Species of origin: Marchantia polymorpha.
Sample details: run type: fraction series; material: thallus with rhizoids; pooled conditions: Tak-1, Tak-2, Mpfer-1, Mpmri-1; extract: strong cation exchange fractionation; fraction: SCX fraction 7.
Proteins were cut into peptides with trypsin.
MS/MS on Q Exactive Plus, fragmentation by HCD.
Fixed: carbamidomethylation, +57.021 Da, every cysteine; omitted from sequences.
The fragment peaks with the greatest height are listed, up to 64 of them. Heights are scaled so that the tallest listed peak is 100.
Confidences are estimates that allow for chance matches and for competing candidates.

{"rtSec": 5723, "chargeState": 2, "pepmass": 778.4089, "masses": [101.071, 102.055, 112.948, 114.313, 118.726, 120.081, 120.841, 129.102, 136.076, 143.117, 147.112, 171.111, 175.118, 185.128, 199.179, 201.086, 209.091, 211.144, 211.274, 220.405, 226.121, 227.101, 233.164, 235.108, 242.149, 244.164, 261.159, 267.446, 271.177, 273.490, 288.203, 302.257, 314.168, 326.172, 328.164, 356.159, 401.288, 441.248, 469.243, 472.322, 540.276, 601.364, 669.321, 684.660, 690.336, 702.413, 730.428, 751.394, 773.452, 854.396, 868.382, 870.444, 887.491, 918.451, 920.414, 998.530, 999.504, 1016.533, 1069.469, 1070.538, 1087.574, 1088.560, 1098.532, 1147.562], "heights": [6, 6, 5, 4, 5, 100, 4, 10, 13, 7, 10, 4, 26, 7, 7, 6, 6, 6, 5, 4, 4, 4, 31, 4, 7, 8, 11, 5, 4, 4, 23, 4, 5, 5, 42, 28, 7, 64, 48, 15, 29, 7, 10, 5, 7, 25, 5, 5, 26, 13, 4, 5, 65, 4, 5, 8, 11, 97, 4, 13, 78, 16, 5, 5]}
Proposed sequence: [Gln->pyro-Glu]-QPFLAENATEALLR (prob. 0.99)
PTMs: cyclisation to pyroglutamate on the N-terminus
Chemical formula: C70H110N18O22
Explained intensity: 81%
Backbone bonds with an ion: 12 of 13
Protein match: phosphoribosylformylglycinamidine synthase (AXG93_2015s1190, A0A176W4C9)
Residues: 116-129
Taxon: Marchantia polymorpha
Order taken from the database: Q1-P2
Matched peaks: [(175.118, "y1 +R"), (288.203, "y2 +L"), (401.288, "y3 +L"), (472.322, "y4 +A"), (601.364, "y5 +E"), (702.413, "y6 +T"), (773.452, "y7 +A"), (887.491, "y8 +N"), (1016.533, "y9 +E"), (1087.574, "y10 +A"), (209.091, "b2 +[Gln->pyro-Glu]-QP"), (356.159, "b3 +F"), (469.243, "b4 +L"), (540.276, "b5 +A"), (669.321, "b6 +E"), (854.396, "b8 +NA"), (271.177, "y2-NH3"), (998.530, "y9-H2O"), (999.504, "y9-NH3"), (1070.538, "y10-NH3"), (328.164, "a3"), (441.248, "a4"), (185.128, "internal LA"), (201.086, "internal AE"), (233.164, "internal FL-CO"), (261.159, "internal FL"), (314.168, "internal LAE"), (101.071, "immonium Q"), (102.055, "immonium E"), (120.081, "immonium F")]